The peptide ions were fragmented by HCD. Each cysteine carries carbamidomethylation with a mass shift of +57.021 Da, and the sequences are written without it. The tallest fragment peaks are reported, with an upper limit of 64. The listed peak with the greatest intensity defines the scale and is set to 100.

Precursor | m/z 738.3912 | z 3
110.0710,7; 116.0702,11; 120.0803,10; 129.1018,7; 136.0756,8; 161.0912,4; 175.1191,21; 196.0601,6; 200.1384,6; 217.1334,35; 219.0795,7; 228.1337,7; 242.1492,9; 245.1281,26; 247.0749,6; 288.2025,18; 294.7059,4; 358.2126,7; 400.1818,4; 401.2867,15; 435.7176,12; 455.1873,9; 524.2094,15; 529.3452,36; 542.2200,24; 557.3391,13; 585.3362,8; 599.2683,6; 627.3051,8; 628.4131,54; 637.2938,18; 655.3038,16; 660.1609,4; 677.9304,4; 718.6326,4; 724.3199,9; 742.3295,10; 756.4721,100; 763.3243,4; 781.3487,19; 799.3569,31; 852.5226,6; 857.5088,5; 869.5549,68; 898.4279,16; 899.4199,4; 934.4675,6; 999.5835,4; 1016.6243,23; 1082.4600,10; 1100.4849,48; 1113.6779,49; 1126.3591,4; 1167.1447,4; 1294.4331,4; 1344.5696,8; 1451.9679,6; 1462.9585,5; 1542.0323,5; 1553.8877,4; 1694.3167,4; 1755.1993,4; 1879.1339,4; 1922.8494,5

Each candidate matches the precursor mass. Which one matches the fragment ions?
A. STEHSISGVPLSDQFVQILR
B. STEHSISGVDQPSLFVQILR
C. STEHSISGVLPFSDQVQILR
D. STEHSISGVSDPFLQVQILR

Answer: D

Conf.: 99%
Ion assignments:
immonium H	110.0710
immonium F	120.0803
a2	161.0912
y1	175.1191
int. QV-CO	200.1384
int. PF-CO	217.1334
int. QV	228.1337
int. LQ	242.1492
int. PF	245.1281
y2	288.2025
int. PFL	358.2126
b8++	400.1818
y3	401.2867
b4	455.1873
b5-H2O	524.2094
y4	529.3452
b5	542.2200
y9++	557.3391
int. PFLQV	585.3362
b12++	599.2683
a6	627.3051
y5	628.4131
b6-H2O	637.2938
b6	655.3038
b7-H2O	724.3199
b7	742.3295
y6	756.4721
b8-H2O	781.3487
b8	799.3569
y7-NH3	852.5226
y7	869.5549
b9	898.4279
y8	1016.6243
b11	1100.4849
y9	1113.6779